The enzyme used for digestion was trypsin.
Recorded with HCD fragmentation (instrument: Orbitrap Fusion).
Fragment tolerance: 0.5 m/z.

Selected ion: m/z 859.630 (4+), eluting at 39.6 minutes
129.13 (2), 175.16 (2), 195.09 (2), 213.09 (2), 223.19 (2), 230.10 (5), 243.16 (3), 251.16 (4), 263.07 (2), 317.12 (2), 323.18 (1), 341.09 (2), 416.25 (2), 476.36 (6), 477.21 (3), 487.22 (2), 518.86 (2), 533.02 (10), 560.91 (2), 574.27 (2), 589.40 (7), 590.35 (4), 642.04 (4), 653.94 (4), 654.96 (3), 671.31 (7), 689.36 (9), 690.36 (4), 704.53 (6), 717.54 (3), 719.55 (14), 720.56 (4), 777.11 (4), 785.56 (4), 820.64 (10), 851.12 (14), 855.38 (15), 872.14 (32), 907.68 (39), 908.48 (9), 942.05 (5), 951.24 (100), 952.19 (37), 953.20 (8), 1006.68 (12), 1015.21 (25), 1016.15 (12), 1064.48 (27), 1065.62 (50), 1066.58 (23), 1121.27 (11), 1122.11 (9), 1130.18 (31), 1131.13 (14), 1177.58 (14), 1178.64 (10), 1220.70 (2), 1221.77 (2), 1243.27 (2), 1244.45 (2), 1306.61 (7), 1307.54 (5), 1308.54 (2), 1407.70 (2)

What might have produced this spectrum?
RGSDASDFDLLETQSACSDTSESSAAGGQGSSRR
Est. probability: 99%

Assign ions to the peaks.
y20(2+) or b9 951.24
y22(2+) 1065.62
y19(2+) 907.68
y18(2+) 872.14
y23(2+) 1130.18
b10 1064.48
y21(2+) 1015.21
parent-H2O(4+) 855.38
y15(2+) 719.55
b11 1177.58
y23-H2O(2+) 1121.27
b10(2+) 533.02
y17(2+) 820.64
b11 13C 1178.64
b7 689.36
b11(2+) 589.40
b12 1306.61
b9(2+) 476.36
b13(2+) 704.53
y20-H2O(2+) 942.05
b12 13C 1307.54
b12(2+) 653.94
y16(2+) 777.11
y12(2+) 560.91
b4 416.25
b13 1407.70
a1 129.13
y1 175.16
b6 574.27

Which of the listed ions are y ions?
y1, y12, y15, y16, y17, y18, y19, y21, y22 and y23.

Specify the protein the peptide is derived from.
Microtubule-actin cross-linking factor 1, isoforms 6/7 (Macf1, Q69ZZ9), residues 3245 to 3278.

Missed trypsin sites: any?
Yes; the enzyme missed 2, after R1 and R33.